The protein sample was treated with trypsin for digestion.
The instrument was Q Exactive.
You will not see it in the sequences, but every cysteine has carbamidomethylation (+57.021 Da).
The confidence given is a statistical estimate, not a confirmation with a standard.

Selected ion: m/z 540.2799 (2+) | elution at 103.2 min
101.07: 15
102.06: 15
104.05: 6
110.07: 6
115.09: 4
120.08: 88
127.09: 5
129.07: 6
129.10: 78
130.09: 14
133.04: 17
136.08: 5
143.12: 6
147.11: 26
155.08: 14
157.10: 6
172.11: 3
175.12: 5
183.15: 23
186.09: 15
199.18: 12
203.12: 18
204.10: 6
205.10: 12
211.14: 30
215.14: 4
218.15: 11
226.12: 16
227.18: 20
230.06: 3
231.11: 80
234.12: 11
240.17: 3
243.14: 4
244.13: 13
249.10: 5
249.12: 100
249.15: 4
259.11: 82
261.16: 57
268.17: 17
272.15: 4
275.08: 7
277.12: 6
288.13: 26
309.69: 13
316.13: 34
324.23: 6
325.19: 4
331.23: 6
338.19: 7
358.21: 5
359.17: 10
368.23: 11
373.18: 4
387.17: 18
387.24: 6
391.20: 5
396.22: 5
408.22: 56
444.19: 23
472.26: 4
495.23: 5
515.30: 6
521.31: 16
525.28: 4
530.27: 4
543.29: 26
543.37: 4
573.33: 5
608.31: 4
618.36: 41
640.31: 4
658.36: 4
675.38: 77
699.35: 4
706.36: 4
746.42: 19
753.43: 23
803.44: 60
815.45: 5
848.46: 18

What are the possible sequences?
EFGAGPLFNK
Confidence: almost certain, 99%

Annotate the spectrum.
[(101.07, "int. GA-CO"), (102.06, "a1"), (120.08, "F immonium"), (127.09, "int. GP-CO"), (129.07, "int. GA"), (129.10, "y1-H2O"), (130.09, "y1-NH3"), (147.11, "y1"), (155.08, "int. GP"), (183.15, "int. PL-CO"), (205.10, "int. FG"), (211.14, "int. PL"), (226.12, "int. AGP"), (243.14, "y2-H2O"), (244.13, "y2-NH3"), (249.12, "a2"), (259.11, "b2-H2O"), (261.16, "y2"), (268.17, "int. GPL"), (277.12, "b2"), (309.69, "y5++"), (316.13, "b3-H2O"), (338.19, "y6++"), (358.21, "int. PLF"), (387.17, "b4-H2O"), (391.20, "y3-NH3"), (408.22, "y3"), (444.19, "b5-H2O"), (521.31, "y4"), (618.36, "y5"), (658.36, "y6-NH3"), (675.38, "y6"), (746.42, "y7"), (803.44, "y8")]

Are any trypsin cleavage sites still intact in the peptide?
No missed cleavages.

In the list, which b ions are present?
b2.

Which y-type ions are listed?
y1, y2, y3, y4, y5, y6, y7 and y8.